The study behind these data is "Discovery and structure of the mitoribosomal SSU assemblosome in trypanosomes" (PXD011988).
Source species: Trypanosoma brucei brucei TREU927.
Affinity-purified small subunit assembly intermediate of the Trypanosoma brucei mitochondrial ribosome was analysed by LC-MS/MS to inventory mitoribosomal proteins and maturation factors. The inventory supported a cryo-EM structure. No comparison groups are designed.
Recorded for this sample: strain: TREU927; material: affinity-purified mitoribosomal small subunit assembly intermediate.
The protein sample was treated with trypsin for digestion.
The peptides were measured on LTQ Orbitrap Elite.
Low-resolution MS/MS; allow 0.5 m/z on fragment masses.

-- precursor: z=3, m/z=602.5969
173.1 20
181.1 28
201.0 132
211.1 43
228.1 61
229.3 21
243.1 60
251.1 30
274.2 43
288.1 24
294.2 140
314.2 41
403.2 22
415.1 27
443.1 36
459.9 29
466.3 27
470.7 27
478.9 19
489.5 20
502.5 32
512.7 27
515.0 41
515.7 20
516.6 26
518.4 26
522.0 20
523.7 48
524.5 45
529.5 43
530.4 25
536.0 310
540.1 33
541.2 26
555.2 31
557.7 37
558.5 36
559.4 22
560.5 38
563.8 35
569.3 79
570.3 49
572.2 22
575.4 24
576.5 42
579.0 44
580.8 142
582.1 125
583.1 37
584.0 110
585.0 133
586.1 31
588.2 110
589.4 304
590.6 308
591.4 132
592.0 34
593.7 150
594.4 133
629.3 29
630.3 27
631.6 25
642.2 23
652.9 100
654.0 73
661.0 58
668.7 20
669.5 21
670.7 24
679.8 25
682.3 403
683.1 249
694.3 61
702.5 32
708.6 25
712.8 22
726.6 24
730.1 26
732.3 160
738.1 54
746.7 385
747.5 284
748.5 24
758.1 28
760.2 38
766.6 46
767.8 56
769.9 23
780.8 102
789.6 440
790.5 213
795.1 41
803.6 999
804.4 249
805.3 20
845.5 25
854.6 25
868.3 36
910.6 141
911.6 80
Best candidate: AELEWMQLHSDMC[Carbamidomethyl]R
Reliability: 99%
Mods: carbamidomethylation on C13; Calculated monoisotopic mass: 1804.7695 Da; Share of listed intensity explained: 33%; Protein match: Uncharacterized protein (Tb11.01.2160, Q383P0); Measured neutral mass: 1804.769 Da; Stretches of unproven order: A1-E2, M6-D11, M12-R14
Identified fragments: y3 (466.3) | y9++ (589.4) | y10++ (682.3) | y11++ (746.7) | y12++ (803.6) | y12+++ (536.0) | b2 (201.0) | b3 (314.2) | b4 (443.1) | b5 (629.3) | a6 (732.3)